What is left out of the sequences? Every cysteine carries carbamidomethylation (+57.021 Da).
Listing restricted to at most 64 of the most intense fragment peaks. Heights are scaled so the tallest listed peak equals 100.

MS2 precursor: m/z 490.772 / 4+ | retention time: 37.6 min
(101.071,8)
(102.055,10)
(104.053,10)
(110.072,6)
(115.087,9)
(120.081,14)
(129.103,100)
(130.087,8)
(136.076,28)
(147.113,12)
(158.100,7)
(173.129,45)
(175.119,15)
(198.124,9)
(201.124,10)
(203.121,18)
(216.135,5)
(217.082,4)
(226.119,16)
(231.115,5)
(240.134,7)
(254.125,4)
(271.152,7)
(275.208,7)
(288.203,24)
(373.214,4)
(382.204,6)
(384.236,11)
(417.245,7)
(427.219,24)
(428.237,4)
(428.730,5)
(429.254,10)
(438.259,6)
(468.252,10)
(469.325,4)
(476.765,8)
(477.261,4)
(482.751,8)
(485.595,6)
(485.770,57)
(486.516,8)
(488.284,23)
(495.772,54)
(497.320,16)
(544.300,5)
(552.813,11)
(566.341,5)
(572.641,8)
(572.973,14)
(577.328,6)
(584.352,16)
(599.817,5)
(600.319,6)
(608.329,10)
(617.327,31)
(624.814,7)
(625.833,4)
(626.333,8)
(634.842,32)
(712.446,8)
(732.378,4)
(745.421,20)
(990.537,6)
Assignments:
| m/z | ion |
|---|---|
| 175.12 | y1 |
| 288.20 | y2 |
| 417.25 | y3 |
| 488.28 | y4 |
| 617.33 | y5 |
| 745.42 | y6 |
| 373.21 | y6^2 |
| 485.77 | y8^2 |
| 624.81 | y10^2 |
| 732.38 | y12^2 |
| 271.15 | b2 |
| 384.24 | b3 |
| 497.32 | b4 |
| 584.35 | b5 |
| 712.45 | b6 |
| 438.26 | b7^2 |
| 990.54 | b8 |
| 495.77 | b8^2 |
| 544.30 | b9^2 |
| 608.33 | b10^2 |
| 428.24 | y7-H2O^2 |
| 428.73 | y7-NH3^2 |
| 476.77 | y8-H2O^2 |
| 477.26 | y8-NH3^2 |
| 254.13 | b2-NH3 |
| 566.34 | b5-H2O |
| 429.25 | b7-H2O^2 |
| 599.82 | b10-NH3^2 |
| 469.33 | a4 |
| 486.52 | prec-NH3^4 |
| 173.13 | int LS-CO |
| 198.12 | int PQ-CO |
| 201.12 | int LS |
| 216.14 | int SK |
| 226.12 | int PQ |
| 101.07 | immonium Q |
| 102.06 | immonium E |
| 136.08 | immonium Y |
| 600.32 | b10-NH3^2 isotope |
Leading candidate: NRLLSKYDPQKEAELR (confidence 0.99)
Molecular formula: C85H142N26O27 | Intensity explained: 61% | Cleavages seen: 14 of 15 | Protein's organism: Homo sapiens | Observed mass: 1959.059 Da | Order not shown by the fragments: N1-R2

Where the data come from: The origin of the sample is Homo sapiens. Proteins were digested with trypsin. Fragmentation: HCD.